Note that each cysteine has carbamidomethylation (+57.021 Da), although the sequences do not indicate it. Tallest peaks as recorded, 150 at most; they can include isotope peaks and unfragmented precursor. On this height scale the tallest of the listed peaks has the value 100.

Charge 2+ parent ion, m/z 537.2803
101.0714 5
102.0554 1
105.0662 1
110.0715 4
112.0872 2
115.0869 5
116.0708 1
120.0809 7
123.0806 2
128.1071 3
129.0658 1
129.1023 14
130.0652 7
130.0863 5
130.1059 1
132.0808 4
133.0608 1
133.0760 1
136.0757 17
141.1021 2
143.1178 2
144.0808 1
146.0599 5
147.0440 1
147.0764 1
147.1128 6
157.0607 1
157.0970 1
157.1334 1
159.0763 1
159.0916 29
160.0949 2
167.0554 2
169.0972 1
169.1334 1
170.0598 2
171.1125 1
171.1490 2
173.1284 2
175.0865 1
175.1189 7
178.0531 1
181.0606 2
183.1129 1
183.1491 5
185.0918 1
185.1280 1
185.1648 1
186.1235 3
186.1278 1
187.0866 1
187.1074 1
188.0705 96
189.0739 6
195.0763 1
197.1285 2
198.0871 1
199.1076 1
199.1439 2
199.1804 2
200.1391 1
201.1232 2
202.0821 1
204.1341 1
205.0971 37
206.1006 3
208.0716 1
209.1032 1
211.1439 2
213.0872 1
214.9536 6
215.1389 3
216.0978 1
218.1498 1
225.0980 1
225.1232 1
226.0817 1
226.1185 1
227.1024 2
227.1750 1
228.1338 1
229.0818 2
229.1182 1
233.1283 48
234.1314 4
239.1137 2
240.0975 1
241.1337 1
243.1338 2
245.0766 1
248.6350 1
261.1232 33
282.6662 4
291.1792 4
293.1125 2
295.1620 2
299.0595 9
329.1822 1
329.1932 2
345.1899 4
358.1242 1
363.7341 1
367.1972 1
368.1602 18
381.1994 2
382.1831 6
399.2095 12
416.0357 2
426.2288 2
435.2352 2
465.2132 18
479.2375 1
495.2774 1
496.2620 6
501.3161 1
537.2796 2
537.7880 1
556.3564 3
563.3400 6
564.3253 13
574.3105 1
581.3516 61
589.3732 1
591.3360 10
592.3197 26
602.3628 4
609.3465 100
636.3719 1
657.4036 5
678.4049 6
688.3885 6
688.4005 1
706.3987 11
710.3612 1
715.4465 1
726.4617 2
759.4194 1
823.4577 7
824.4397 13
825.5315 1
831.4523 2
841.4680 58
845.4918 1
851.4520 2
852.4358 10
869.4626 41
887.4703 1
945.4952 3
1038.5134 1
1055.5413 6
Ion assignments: a1 = 101.0714, imm R-NH3 = 112.0872, imm Y = 136.0757, imm W = 159.0916, imm W 13C = 160.0949, internal-PI-CO = 183.1491, y1-H2O = 187.0866, y1 = 205.0971, y1 13C = 206.1006, internal-PI = 211.1439, b2-H2O = 225.0980, b2-NH3 = 226.0817, internal-PY-CO = 233.1283, internal-PY-CO 13C = 234.1314, b4^2+ = 248.6350, internal-PY = 261.1232, b6-NH3^2+ = 345.1899, y2 = 368.1602, b3-H2O = 381.1994, b3-NH3 = 382.1831, b3 = 399.2095, b7-H2O^2+ = 426.2288, b7^2+ = 435.2352, y3 = 465.2132, b4-NH3 = 479.2375, b4 = 496.2620, precursor^2+ = 537.2796, a5 = 581.3516, b5-H2O = 591.3360, b5-NH3 = 592.3197, b5 = 609.3465, a6 = 678.4049, b6-H2O = 688.3885, b6 = 706.3987, y6 = 831.4523, a7 = 841.4680, b7-H2O = 851.4520, b7-NH3 = 852.4358, b7 = 869.4626, y7 = 945.4952
Interpretation: QNRPIPYW
Conf.: confident
Modified residues: none | Formula: C51H72N14O12 | Monoisotopic mass: 1072.5454 Da | Error: +0.6 ppm | Matched intensity: 63% | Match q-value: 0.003 | Observed mass: 1072.546 Da | Peptide ends: one end was not made by the enzyme

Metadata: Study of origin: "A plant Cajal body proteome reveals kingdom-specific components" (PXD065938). The material is from Nicotiana benthamiana. Sample conditions: material: leaf; extract: streptavidin-enriched biotinylated proteins; treatment: biotin labelling; method: Q Exactive HF, top7; pooled peak list. Proteolysis: trypsin. Note that fragments of known charge are reported as if singly charged.